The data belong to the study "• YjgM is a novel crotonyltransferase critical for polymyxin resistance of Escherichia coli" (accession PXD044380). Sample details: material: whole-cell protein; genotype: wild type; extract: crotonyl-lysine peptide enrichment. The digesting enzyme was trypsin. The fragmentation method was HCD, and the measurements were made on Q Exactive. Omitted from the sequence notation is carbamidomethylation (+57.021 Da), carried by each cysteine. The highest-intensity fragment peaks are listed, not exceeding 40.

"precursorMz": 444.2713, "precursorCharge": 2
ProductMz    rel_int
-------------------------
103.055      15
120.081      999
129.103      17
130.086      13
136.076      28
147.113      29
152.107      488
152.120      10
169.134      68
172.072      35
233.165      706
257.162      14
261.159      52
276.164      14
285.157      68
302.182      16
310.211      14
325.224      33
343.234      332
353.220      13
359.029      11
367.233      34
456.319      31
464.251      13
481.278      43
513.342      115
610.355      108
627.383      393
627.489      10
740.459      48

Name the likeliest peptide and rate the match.
FINGLK[+68.0262]K
Match confidence: very high

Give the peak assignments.
* 120.08 = Imm-F
* 129.10 = y1-H2O
* 130.09 = y1-NH3
* 147.11 = y1
* 172.07 = internal-NG
* 233.17 = a2
* 261.16 = b2
* 285.16 = internal-ING
* 310.21 = internal-LK[+68.0262]
* 325.22 = y2-H2O
* 343.23 = y2
* 367.23 = internal-GLK[+68.0262]
* 456.32 = y3
* 481.28 = internal-NGLK[+68.0262]
* 513.34 = y4
* 610.36 = y5-NH3
* 627.38 = y5

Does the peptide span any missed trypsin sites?
Count: 0.

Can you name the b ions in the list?
b2.